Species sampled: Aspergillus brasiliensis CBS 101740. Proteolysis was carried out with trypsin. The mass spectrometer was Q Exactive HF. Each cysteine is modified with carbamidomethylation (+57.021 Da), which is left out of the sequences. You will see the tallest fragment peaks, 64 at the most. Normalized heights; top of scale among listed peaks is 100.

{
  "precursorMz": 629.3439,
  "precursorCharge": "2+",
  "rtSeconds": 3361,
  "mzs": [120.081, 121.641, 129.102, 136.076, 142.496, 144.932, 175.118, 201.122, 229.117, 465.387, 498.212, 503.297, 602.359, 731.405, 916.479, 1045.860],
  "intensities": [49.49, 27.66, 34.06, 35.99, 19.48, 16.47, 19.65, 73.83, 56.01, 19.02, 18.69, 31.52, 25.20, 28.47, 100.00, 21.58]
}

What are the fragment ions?
175.118 (y1+), 602.359 (y6+), 731.405 (y7+), 916.479 (y9+), 229.117 (b2+), 201.122 (a2+)

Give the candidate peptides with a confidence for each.
DLIGQEVTIGGR
Certainty: 99%
Alternative assignments: none close